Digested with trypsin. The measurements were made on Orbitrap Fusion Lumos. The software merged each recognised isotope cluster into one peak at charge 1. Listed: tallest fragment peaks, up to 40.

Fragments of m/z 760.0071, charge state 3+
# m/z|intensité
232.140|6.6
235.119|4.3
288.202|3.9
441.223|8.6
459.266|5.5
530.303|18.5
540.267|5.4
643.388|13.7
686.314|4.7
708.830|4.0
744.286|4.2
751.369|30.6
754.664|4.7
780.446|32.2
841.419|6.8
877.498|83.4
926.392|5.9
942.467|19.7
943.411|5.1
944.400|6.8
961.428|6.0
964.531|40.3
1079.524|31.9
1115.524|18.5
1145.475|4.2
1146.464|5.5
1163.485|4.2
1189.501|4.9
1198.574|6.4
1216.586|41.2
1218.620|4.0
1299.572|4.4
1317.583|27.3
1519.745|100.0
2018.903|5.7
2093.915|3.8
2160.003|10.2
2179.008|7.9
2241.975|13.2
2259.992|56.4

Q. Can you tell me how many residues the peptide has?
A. 20 residues long.

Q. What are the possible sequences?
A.
1. QMEKDETVSDC(+47.98)SPHIANIGR 90%

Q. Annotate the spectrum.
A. 877.498 y8; 964.531 y9; 780.446 y7; 1317.583 y12; 530.303 y5; 1115.524 y10; 643.388 y6; 944.400 b8-NH3; 232.140 y2; 961.428 b8; 2018.903 y18; 1146.464 b10-NH3; 459.266 y4; 943.411 b8-H2O; 1299.572 y12-H2O; 235.119 int PH; 1145.475 b10-H2O; 744.286 b6-NH3; 1163.485 b10; 708.830 y13²⁺

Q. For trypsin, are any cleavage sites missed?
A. 1, C-terminal to K4.